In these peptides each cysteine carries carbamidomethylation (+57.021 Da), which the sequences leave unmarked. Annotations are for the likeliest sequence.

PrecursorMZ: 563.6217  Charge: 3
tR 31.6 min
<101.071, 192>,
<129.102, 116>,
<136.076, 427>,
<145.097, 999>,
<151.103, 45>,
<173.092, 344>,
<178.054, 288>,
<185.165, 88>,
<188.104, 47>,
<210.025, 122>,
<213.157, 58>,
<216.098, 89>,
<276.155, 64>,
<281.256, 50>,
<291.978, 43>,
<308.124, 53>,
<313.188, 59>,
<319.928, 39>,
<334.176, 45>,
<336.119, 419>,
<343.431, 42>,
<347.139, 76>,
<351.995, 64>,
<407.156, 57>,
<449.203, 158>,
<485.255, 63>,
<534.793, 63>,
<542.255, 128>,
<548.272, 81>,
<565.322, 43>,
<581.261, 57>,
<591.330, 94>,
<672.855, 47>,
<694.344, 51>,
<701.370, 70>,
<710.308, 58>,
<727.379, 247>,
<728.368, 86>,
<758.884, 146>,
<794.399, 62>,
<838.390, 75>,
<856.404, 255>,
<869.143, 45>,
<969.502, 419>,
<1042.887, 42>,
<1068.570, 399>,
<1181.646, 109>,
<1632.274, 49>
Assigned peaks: 276.155 = y2 +EK, 542.255 = y4 +HE, 727.379 = y6 +GK, 856.404 = y7 +E, 969.502 = y8 +I, 485.255 = y8++, 1068.570 = y9 +V, 534.793 = y9++, 1181.646 = y10 +I, 591.330 = y10++, 672.855 = y11++ +Y, 701.370 = y12++ +G, 758.884 = y13++ +D, 794.399 = y14++ +A, 173.092 = b2 +TA, 129.102 = y1-H2O, 838.390 = y7-H2O, 145.097 = a2, 334.176 = internal GYI, 336.119 = internal DGY, 407.156 = internal ADGY, 449.203 = internal DGYI, 136.076 = imm. Y
Likeliest peptide: TADGYIVIEGKHEEK (99%)
Modified residues: none
Elemental formula: C74H117N19O26
Mass error: +0.9 ppm
Intensity explained: 72%
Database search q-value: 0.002

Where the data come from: The protein sample was treated with trypsin for digestion. Note that the data were acquired on Q Exactive with HCD fragmentation.